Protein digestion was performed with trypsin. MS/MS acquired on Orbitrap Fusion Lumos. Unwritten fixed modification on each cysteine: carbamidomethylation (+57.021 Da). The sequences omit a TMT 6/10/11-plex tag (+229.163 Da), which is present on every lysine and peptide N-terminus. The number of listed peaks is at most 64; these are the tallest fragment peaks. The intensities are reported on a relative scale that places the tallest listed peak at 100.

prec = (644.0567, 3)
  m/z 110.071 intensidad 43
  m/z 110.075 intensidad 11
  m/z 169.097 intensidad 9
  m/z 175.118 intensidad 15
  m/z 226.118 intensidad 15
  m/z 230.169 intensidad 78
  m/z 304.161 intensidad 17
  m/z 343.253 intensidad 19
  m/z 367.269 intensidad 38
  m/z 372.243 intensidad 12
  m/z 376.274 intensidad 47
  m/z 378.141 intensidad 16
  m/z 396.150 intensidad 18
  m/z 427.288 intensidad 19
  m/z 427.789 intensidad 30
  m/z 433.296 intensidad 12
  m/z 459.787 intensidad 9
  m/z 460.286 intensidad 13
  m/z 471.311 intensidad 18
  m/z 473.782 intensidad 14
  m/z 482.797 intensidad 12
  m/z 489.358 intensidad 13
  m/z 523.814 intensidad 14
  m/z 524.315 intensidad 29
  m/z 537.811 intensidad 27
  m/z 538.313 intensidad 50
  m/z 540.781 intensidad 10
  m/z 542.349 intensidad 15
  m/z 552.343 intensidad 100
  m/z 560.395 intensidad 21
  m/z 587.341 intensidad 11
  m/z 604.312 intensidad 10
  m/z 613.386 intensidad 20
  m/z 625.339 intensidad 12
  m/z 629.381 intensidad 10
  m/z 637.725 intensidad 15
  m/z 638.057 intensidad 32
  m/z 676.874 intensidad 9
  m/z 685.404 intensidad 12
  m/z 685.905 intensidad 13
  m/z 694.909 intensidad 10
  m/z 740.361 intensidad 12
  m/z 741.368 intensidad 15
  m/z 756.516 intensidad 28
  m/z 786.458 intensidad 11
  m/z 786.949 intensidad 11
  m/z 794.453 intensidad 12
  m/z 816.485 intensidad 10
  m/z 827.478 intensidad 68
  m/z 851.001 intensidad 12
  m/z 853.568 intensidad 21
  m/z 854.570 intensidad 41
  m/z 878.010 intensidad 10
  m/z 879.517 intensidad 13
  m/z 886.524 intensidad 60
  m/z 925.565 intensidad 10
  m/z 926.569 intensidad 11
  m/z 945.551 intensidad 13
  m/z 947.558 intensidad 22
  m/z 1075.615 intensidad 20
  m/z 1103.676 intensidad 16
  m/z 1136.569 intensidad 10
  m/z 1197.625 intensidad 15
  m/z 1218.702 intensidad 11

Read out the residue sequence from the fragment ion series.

The precursor ion (m/z 644.0567, charge 3+) has a neutral mass of 1929.148 Da.

Reading from the C-terminal end, the y series starts at water plus a proton (19.018):
y1 376.274: +357.256 = K(+229.16)
y(n) 1103.676: +727.402 = an unresolved gap
y(n) 1218.702: +115.026 = D
Spacing between the final y ion and MH+: 711.45 = an unresolved gap

Take a proton (1.007) as the start and read the b series from the N-terminus:
b1 343.253: +342.246 = L/I with the terminal +229.16
b2 471.311: +128.058 = Q
b3 542.349: +71.038 = A
b4 613.386: +71.037 = A
b6 827.478: +214.092 = a gap, perhaps D + V
b(n) 1197.625: +370.147 = an unresolved gap
Last b ion to MH+ minus water: 714.52 = a mass that would fit K(+229.16) + K(+229.16)

Given the precursor mass, the b ion at 613.386 and the y ion at 1218.702 break bonds that are 99.07 apart: V
Given the precursor mass, the b ion at 1197.625 and the y ion at 376.274 break bonds that are 357.26 apart: K(+229.16)

The steps fix LQAAVD<gap 370.147>KK, where a mass stands for residues that they leave open. Any L could be I.

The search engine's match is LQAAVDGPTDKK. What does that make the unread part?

The gap of 370.147 is GPTD, calculated 370.149.
Its calculated mass is 1929.150 Da, and the precursor gives 1929.148.

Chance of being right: 99%
Peak annotations:
230.17 → tag ion
343.25 → b1
367.27 → y2^2
376.27 → y1
471.31 → b2
542.35 → b3
552.34 → y6^2
613.39 → b4
638.06 → precursor-18^3
685.91 → y9-18^2
694.91 → y9^2
794.45 → y11^2
827.48 → b6
1103.68 → y6
1197.63 → b10
1218.70 → y7